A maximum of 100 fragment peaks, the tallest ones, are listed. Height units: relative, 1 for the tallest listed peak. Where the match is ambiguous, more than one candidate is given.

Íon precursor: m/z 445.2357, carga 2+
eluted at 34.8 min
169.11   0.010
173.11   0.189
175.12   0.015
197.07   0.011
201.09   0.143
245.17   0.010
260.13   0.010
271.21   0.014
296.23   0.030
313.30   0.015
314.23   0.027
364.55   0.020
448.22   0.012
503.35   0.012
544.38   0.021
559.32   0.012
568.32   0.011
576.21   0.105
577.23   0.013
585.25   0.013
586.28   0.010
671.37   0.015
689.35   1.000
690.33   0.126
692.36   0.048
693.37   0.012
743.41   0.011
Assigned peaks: 173.11 = a2, 201.09 = b2, 296.23 = b3-H2O, 314.23 = b3, 576.21 = y5, 577.23 = y5 isotope, 689.35 = y6, 690.33 = y6 isotope, 743.41 = b7
Likeliest peptide: TVLQDGEK, 99%
Calculated monoisotopic mass: 888.4553 Da; Explained intensity: 86%; Backbone bonds with an ion: 3 of 7; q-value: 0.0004; Species: Bdellovibrio bacteriovorus; Neutral mass: 888.457 Da

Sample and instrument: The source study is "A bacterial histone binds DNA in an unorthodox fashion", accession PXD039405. Conditions of this sample: organism: Bdellovibrio bacteriovorus; material: cells; extract: sucrose gradient top fraction (soluble cytosolic proteins); method: LTQ Orbitrap Velos, CID, 120 min stepped gradient. The peptides result from digestion with trypsin. The experiment used CID for fragmentation. Expect fragment mass errors of up to 0.5 m/z.